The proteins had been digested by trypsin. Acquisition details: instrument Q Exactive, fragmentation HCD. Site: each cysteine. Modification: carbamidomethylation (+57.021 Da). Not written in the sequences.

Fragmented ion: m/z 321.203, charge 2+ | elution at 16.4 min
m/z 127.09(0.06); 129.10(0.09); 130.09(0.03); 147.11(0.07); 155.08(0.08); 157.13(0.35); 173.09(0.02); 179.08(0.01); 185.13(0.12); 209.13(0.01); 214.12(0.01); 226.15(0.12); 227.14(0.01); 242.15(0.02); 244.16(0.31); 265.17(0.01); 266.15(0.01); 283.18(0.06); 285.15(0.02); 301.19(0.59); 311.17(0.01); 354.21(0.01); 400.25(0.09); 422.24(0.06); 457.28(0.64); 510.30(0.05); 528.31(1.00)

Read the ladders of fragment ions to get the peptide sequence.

The precursor sits at m/z 321.203 with charge 2+, so the neutral mass is 640.391 Da.

The y series goes from the C-terminus, and its starting value is water plus a proton (19.018):
y1 147.11: +128.09 = K
y2 244.16: +97.05 = P
y3 301.19: +57.03 = G
y4 400.25: +99.06 = V
y5 457.28: +57.03 = G
y6 528.31: +71.03 = A
Gap between the last y ion and the whole peptide (MH+): 113.09 = L/I

b series, reading in from the N-terminus, initial value a proton (1.007):
b2 185.13: +184.12 = possibly A + L/I (order not shown)
b3 242.15: +57.02 = G

Peptide: LAGVGPK | calculated mass: 640.391 Da. The steps do not tell L from I, so the letters chosen there are not shown by the ladders.

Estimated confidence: very high, 99%
Explained peaks: 127.09 is int. GP-CO; 129.10 is y1-H2O; 130.09 is y1-NH3; 147.11 is y1; 155.08 is int. GP; 157.13 is a2; 185.13 is b2; 214.12 is int. GVG; 226.15 is y2-H2O; 227.14 is y2-NH3; 242.15 is b3; 244.16 is y2; 283.18 is y3-H2O; 285.15 is int. AGVG; 301.19 is y3; 311.17 is int. GVGP; 400.25 is y4; 457.28 is y5; 528.31 is y6